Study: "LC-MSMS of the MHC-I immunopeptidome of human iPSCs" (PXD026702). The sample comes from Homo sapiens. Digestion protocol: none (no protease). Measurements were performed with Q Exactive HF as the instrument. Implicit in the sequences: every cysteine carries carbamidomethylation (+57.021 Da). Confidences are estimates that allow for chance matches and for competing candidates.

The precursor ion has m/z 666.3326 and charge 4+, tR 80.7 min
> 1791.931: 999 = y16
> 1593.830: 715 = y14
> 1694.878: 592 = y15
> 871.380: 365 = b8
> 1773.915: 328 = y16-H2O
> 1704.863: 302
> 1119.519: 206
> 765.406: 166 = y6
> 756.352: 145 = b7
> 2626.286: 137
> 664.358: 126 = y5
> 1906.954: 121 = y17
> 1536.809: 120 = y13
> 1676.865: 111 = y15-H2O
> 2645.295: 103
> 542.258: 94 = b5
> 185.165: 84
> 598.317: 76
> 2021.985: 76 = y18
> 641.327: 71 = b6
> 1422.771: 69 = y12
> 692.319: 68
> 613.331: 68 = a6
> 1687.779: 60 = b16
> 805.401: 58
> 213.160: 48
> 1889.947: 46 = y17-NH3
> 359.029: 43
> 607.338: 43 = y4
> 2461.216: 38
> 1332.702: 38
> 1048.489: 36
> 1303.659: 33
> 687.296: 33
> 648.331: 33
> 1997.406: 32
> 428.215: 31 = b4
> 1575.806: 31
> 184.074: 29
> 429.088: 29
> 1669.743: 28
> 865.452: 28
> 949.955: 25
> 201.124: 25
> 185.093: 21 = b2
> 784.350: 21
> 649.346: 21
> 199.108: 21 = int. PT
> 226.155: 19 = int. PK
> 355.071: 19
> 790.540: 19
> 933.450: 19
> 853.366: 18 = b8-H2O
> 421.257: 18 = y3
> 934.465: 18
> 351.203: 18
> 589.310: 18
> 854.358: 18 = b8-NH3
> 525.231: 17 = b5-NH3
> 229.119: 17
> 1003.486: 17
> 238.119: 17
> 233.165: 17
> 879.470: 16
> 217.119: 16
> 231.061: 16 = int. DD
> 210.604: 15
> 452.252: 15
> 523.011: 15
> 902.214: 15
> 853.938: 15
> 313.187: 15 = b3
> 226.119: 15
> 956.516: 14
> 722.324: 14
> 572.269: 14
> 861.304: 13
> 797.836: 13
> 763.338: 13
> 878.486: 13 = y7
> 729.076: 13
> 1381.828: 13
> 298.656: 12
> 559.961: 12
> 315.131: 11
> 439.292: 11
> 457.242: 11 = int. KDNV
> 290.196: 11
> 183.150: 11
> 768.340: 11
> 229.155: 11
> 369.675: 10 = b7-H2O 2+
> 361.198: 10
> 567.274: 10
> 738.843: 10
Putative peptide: SPKDNVDDPTGNFRSGPLTGWRVF
Confidence: 0.99
Mods: none; Theoretical neutral mass: 2661.2936 Da; Error: +2.9 ppm; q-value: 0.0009; Protein: Vesicular integral-membrane protein VIP36 (LMAN2, Q12907)